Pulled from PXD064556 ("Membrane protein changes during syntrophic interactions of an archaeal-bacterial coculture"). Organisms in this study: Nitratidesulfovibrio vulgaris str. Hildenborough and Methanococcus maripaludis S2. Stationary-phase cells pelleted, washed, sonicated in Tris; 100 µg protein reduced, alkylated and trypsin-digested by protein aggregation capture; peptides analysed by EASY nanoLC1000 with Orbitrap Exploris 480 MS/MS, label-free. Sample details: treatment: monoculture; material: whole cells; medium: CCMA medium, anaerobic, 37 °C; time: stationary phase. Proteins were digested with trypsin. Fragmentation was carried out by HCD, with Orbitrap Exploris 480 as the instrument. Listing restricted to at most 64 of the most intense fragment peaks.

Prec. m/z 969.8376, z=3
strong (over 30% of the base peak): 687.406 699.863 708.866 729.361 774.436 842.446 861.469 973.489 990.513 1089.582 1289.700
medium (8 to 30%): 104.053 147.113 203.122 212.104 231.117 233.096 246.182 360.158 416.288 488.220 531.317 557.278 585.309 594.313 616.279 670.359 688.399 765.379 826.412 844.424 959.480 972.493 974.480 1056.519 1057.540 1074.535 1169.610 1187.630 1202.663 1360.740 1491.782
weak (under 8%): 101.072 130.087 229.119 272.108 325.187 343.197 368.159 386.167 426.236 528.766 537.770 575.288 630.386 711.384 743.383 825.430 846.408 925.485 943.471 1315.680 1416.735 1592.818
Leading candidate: MVEQQILMTLQTMASLVESSGVDGLVK
How sure: 50%
Other possibilities: MVEQQILMTLQTMASIVESSGVDGLVK (50%)
These differ only by I and L, which have the same mass.
Precursor neutral mass: 2906.491 Da
Peaks accounted for, taking the likeliest candidate: 147.113 (y1), 246.182 (y2), 416.288 (y4), 531.317 (y5), 630.386 (y6), 687.406 (y7), 774.436 (y8), 861.469 (y9), 990.513 (y10), 1089.582 (y11), 1202.663 (y12), 1289.700 (y13), 1360.740 (y14), 1491.782 (y15), 1592.818 (y16), 231.117 (b2), 360.158 (b3), 488.220 (b4), 616.279 (b5), 729.361 (b6), 842.446 (b7), 973.489 (b8), 1074.535 (b9), 1187.630 (b10), 1315.680 (b11), 1416.735 (b12), 130.087 (y1-NH3), 972.493 (y10-H2O), 825.430 (b7-NH3), 1056.519 (b9-H2O), 1169.610 (b10-H2O), 203.122 (a2), 229.119 (internal-VE), 233.096 (internal-MT), 325.187 (internal-TLQ-H2O), 343.197 (internal-TLQ), 368.159 (internal-EQQ-H2O), 386.167 (internal-EQQ), 101.072 (imm(Q)), 104.053 (imm(M))